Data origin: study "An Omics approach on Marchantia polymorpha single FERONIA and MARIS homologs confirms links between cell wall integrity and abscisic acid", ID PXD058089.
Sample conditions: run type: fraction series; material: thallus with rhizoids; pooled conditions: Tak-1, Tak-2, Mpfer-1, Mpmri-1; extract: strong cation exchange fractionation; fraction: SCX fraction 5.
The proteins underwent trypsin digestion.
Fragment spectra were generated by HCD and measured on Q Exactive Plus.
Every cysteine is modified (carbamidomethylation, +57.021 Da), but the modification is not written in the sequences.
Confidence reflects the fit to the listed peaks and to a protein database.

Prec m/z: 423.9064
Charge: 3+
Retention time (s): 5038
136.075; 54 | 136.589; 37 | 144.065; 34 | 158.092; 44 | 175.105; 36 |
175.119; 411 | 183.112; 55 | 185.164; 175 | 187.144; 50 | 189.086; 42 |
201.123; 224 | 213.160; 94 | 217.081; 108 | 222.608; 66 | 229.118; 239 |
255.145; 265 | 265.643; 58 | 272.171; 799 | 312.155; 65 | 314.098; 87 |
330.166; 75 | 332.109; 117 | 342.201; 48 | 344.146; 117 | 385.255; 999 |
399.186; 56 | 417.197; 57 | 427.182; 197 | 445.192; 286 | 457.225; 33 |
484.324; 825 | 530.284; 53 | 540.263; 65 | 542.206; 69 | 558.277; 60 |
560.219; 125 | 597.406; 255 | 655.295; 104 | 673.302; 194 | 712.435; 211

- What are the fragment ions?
  175.119  y1
272.171  y2
136.589  y2 2+
385.255  y3
484.324  y4
597.406  y5
712.435  y6
229.118  b2
344.146  b3
445.192  b4
558.277  b5
673.302  b6
158.092  y1-NH3
255.145  y2-NH3
427.182  b4-H2O
540.263  b5-H2O
655.295  b6-H2O
201.123  a2
417.197  a4
530.284  a5
185.164  int LV-CO
189.086  int DT-CO
213.160  int LV
217.081  int DT
312.155  int DTI-H2O
314.098  int DDT-H2O
330.166  int DTI
332.109  int DDT
342.201  int IDL

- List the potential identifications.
  LDDTIDLVIPR [confident]

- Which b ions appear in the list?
  b2, b3, b4, b5 and b6.